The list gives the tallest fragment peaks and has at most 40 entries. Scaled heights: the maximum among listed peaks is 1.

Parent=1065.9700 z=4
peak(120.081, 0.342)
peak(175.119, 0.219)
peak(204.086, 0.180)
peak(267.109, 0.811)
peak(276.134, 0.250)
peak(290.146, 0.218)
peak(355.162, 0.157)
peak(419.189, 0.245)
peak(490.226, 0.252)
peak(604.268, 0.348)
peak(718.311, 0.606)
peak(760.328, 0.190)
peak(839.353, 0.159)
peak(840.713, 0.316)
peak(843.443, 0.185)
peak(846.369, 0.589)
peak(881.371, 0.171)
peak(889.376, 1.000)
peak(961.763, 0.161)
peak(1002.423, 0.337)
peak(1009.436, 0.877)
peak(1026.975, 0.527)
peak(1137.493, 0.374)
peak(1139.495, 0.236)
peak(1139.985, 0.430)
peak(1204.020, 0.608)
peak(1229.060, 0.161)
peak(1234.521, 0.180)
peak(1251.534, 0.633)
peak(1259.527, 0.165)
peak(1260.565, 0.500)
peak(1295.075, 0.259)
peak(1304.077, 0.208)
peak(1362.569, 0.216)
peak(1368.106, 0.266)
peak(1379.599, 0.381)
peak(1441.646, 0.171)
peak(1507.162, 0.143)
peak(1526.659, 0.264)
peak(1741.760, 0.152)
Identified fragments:
175.119 → y1 +R
290.146 → y2 +D
419.189 → y3 +E
490.226 → y4 +A
604.268 → y5 +N
718.311 → y6 +N
846.369 → y7 +Q
1009.436 → y8 +Y
1137.493 → y9 +Q
1251.534 → y10 +N
1379.599 → y11 +Q
1526.659 → y12 +F
1741.760 → y14 +SQ
267.109 → b2 +HE
889.376 → b16^2
1002.423 → b18^2 +PE
1139.985 → b20^2 +QF
760.328 → b20^3
1204.020 → b21^2 +Q
1260.565 → b22^2 +L
840.713 → b22^3
1304.077 → b23^2 +S
1368.106 → b24^2 +Q
1441.646 → b25^2 +F
1234.521 → y10-NH3
1362.569 → y11-NH3
1295.075 → b23-H2O^2
276.134 → internal QF
355.162 → internal PEQ
120.081 → F immonium
Putative peptide: HEPGM(+15.99)ENPSESIHSQTPEQFQLSQFQNQYQNNAEDR
Match probability: 0.99
PTMs: oxidation on M5
Molecular formula: C178H262N54O67S
Monoisotopic mass: 4259.8475 Da
Explained intensity: 85%
Protein match: Histone acetyltransferase HAC1 (HAC1, Q9C5X9)
Precursor neutral mass: 4259.851 Da
Residues the ladder does not order: H1-E2, P3-T16, P17-E18, Q19-F20

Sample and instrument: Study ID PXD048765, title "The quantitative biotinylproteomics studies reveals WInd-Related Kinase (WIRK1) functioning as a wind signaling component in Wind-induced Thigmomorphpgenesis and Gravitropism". In terms of species, the sample is from Arabidopsis thaliana. The instrument was Orbitrap Fusion Lumos.